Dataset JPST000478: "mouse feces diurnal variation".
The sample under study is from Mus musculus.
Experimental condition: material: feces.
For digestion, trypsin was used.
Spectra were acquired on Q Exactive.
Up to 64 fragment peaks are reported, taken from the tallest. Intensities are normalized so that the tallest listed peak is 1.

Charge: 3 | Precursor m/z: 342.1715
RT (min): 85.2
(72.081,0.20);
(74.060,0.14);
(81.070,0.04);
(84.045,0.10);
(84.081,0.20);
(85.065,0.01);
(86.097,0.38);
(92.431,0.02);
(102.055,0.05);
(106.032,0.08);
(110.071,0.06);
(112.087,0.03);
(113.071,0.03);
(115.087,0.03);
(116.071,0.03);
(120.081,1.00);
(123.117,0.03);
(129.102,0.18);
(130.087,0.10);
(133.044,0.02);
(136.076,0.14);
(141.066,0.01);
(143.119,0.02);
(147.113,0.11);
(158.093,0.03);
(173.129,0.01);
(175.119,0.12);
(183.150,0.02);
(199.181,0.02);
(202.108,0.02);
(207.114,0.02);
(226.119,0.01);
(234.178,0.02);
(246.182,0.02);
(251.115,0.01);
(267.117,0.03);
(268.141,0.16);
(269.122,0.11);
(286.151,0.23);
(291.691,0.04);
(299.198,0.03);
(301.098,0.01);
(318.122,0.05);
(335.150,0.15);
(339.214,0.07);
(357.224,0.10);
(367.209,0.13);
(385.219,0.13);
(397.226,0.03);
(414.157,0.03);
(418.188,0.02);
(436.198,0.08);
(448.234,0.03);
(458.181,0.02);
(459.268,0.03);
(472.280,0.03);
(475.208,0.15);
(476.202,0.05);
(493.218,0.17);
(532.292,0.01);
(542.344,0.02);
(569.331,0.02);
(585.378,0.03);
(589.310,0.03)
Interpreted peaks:
72.081: V immonium
74.060: T immonium
84.045: E-H2O immonium
102.055: a1+
112.087: R-NH3 immonium
120.081: F immonium
133.044: C(cam) immonium
158.093: y1-NH3+
175.119: y1+
268.141: b2-H2O+
269.122: b2-NH3+
286.151: b2+
318.122: y2-NH3+
335.150: y2+
357.224: a3+
367.209: b3-H2O+
385.219: b3+
418.188: y3-H2O+
436.198: y3+
448.234: y7++
475.208: y4-H2O+
493.218: y4+
532.292: b4+
589.310: b5+
Candidate sequences:
1. ERVFGTC[Carbamidomethyl]R - 0.99
Elemental formula: C42H69N15O13S | Calculated monoisotopic mass: 1023.4920 Da | Error: +0.7 ppm | Explained intensity: 61% | Bond coverage: 7 of 7